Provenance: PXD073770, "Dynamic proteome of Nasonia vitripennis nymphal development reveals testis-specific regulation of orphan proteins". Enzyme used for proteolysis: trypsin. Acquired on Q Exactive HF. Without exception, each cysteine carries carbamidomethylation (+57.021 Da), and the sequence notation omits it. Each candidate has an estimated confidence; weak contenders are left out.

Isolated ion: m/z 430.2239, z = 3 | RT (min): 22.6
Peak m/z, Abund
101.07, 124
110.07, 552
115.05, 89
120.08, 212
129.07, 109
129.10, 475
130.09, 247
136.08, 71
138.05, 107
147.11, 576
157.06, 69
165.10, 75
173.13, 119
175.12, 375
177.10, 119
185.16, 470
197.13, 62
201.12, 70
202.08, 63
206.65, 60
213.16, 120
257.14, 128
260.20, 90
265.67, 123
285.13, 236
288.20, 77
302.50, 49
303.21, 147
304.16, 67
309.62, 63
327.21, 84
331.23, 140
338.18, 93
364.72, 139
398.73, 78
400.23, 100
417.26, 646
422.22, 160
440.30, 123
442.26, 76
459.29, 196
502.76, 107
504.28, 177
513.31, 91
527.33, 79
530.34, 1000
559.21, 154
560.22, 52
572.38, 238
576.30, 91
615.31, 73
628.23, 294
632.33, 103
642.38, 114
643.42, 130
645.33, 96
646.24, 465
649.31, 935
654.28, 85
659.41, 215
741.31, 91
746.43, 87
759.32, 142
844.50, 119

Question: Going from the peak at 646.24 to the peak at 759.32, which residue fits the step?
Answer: The separation is 113.08, consistent with leucine or isoleucine (L/I) at residue mass 113.08.

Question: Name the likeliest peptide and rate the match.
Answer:
* HFCGGSILNKR | 90%
* HFCGGSIINKR | 5%
Mass alone cannot separate the I and L versions.

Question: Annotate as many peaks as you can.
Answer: 110.07 is imm H | 115.05 is internal GG | 120.08 is imm F | 173.13 is internal SI-28 | 175.12 is y1 | 201.12 is internal SI | 202.08 is internal GGS | 257.14 is a2 | 265.67 is y4^2+ | 285.13 is b2 | 303.21 is y2 | 400.23 is y3-17 | 417.26 is y3 | 502.76 is y9^2+ | 513.31 is y4-17 | 530.34 is y4 | 559.21 is b5 | 576.30 is y10^2+ | 628.23 is b6-18 | 643.42 is y5 | 646.24 is b6 | 741.31 is b7-18 | 759.32 is b7 | 844.50 is y8

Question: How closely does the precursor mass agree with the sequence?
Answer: Since the calculated m/z is 430.2242, the error works out to -0.6 ppm.